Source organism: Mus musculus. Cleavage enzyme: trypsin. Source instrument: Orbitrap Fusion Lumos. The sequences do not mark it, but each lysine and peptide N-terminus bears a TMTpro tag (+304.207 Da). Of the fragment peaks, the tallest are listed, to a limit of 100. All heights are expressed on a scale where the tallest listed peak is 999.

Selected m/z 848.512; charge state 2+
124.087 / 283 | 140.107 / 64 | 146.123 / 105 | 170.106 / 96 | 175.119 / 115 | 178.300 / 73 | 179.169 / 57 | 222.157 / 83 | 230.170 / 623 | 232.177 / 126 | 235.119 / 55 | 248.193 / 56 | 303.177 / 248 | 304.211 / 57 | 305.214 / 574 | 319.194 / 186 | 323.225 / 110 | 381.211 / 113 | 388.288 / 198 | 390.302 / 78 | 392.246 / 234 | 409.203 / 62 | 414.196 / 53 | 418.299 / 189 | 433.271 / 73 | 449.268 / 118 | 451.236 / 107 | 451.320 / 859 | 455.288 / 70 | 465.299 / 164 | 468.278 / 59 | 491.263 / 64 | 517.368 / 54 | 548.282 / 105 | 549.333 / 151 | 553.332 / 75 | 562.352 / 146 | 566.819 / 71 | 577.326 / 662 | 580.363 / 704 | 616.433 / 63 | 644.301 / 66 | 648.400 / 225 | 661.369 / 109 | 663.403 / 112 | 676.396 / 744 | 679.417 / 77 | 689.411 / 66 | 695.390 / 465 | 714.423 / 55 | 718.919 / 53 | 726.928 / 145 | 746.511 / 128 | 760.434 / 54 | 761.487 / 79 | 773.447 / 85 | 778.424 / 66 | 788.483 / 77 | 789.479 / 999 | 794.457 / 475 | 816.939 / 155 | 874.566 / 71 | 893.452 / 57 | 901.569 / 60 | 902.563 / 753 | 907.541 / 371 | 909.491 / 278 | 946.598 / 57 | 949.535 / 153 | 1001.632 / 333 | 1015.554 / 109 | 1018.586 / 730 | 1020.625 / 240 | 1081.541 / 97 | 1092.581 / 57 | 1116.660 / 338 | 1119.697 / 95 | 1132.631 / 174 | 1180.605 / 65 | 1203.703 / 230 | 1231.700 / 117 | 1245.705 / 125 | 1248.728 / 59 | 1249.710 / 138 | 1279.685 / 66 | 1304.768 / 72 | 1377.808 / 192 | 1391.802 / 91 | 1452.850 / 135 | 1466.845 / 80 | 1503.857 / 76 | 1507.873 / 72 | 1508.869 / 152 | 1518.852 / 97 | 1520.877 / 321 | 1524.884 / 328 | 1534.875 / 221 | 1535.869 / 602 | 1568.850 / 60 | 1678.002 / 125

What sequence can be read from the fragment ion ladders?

Neutral mass 1695.009 Da (precursor m/z 848.512, 2+).

Reading the y ions from the C-terminus, with water plus a proton (19.018) as the start:
y1 451.320: +432.302 = K(+304.21)
y2 580.363: +129.043 = E
y3 695.390: +115.027 = D
y4 794.457: +99.067 = V
y5 907.541: +113.084 = L/I
y6 1020.625: +113.084 = L/I
y7 1119.697: +99.072 = V
y9 1304.768: +185.071 = possibly A + N, or G + Q (order not shown)
How far from the last y ion to MH+? 391.25 = S with the terminal +304.21

b fragments, read from the N-terminus, starting with one proton (1.007):
b1 392.246: +391.239 = S with the terminal +304.21
b2 449.268: +57.022 = G
b3 577.326: +128.058 = Q
b4 676.396: +99.070 = V
b5 789.479: +113.083 = L/I
b6 902.563: +113.084 = L/I
b7 1001.632: +99.069 = V
b8 1116.660: +115.028 = D
b9 1245.705: +129.045 = E
Remaining mass between the last b ion and MH+ - H2O: 432.30 = K(+304.21)

We match the spectrum to SGQVLLVDEK, calculated mass 1695.006 Da. The mass differences alone cannot distinguish L from I.

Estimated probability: 99%
Labelled peaks:
305.214  tag ion
392.246  b1+
449.268  b2+
451.320  y1+
549.333  a3+
562.352  y2-H2O+
577.326  b3+
580.363  y2+
648.400  a4+
676.396  b4+
695.390  y3+
761.487  a5+
789.479  b5+
794.457  y4+
874.566  a6+
902.563  b6+
907.541  y5+
1001.632  b7+
1020.625  y6+
1116.660  b8+
1119.697  y7+
1245.705  b9+
1304.768  y9+